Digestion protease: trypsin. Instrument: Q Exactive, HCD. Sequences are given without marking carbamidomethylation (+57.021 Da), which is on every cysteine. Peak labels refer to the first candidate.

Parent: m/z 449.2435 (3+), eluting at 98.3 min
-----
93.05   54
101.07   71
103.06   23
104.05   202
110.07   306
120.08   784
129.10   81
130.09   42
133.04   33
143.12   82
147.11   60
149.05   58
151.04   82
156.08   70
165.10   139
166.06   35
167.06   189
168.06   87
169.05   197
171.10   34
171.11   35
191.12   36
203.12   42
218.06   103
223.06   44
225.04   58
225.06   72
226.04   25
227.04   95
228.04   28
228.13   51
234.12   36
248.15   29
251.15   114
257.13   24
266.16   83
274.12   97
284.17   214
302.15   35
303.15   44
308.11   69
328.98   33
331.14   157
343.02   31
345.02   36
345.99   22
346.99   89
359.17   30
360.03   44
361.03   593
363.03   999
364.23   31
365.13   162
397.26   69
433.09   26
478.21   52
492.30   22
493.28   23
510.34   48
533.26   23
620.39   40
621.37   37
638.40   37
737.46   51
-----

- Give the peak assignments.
  y1 147.11 | y2 284.17 | y3 397.26 | y4 510.34 | y5 638.40 | y6 737.46 | b2 308.11 | b3 365.13 | b4 478.21 | y1-H2O 129.10 | y1-NH3 130.09 | y2-H2O 266.16 | y5-NH3 621.37 | GLM internal 302.15 | CGL internal 331.14 | MVQ internal 359.17 | LLH internal 364.23 | QLLH internal 492.30 | Imm-Q 101.07 | Imm-M 104.05 | Imm-H 110.07 | Imm-F 120.08 | Imm-C(cam) 133.04

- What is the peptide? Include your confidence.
  FCGLMVQLLHK (prob. 0.99)

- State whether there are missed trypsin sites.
  Missed sites: 0.

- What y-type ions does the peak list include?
  y1, y2, y3, y4, y5 and y6.

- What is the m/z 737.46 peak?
  m/z 737.46 corresponds to y6, i.e. the last 6 residues (VQLLHK), charge 1+.

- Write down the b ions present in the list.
  b2, b3 and b4.